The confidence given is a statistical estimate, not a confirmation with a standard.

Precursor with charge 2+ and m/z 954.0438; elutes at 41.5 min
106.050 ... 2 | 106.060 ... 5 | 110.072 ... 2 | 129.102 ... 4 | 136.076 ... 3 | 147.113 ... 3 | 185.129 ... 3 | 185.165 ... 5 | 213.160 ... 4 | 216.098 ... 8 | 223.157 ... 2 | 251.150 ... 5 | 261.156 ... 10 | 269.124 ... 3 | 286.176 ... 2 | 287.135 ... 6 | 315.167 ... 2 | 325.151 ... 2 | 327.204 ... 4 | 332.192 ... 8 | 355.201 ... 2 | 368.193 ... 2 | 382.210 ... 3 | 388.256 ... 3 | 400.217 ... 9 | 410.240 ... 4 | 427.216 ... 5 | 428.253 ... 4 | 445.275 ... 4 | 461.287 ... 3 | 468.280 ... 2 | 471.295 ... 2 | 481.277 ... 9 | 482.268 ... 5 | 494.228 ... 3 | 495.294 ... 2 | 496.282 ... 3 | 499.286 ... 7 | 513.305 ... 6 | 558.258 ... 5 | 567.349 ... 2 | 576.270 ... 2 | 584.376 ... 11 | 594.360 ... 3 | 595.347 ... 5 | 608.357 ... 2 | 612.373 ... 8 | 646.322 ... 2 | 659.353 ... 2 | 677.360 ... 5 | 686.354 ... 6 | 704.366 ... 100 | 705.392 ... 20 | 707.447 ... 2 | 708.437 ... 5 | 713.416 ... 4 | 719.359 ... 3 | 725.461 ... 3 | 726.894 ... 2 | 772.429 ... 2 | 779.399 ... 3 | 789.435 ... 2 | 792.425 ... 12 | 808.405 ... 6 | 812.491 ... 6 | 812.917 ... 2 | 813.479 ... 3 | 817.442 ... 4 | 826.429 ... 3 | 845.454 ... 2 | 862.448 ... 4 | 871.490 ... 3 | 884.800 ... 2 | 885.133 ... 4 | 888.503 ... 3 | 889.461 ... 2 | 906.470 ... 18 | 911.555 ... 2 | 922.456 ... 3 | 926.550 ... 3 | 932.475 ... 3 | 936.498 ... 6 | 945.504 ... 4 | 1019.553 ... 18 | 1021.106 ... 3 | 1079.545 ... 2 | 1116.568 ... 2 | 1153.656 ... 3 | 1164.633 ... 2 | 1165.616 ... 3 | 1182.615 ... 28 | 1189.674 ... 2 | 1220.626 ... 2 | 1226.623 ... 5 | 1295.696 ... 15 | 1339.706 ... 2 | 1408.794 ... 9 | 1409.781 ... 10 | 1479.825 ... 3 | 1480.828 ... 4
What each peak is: y1+ (147.11) | y3+ (261.16) | y4+ (332.19) | y5+ (445.28) | y7+ (705.39) | y8+ (792.43) | y9+ (906.47) | y10+ (1019.55) | y11+ (1182.62) | y12+ (1295.70) | y13+ (1408.79) | y14+ (1479.83) | b2+ (213.16) | b3+ (327.20) | b4+ (428.25) | b5+ (499.29) | b6+ (612.37) | b7+ (725.46) | y1-H2O+ (129.10) | y4-NH3+ (315.17) | b4-H2O+ (410.24) | b5-H2O+ (481.28) | b5-NH3+ (482.27) | b6-H2O+ (594.36) | b6-NH3+ (595.35) | b7-H2O+ (707.45) | b7-NH3+ (708.44) | b8-NH3+ (871.49) | a2+ (185.17) | a5+ (471.30) | a6+ (584.38) | int. AL (185.13) | int. NT (216.10) | int. NTA-H2O (269.12) | int. TAL (286.18) | int. NTA (287.14) | int. NTAL (400.22) | imm Y (136.08) | y14+ 13C (1480.83)
Likeliest peptide: LVNTALLYLNSPYLAGGK, probability 90%
Calculated monoisotopic mass: 1906.0564 Da
Precursor mass error: +8.7 ppm
Intensity explained: 49%
Backbone bonds with an ion: 14 of 17
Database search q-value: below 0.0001
Neutral mass: 1906.073 Da
Residues whose order the peaks leave open: L1-V2, P12-Y13

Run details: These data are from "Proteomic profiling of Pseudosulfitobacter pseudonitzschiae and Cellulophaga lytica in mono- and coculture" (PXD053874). Species listed for the study: Cellulophaga lytica and Pseudosulfitobacter pseudonitzschiae. Enzymatic digestion was performed using trypsin. Acquired on Orbitrap Exploris 480 with HCD.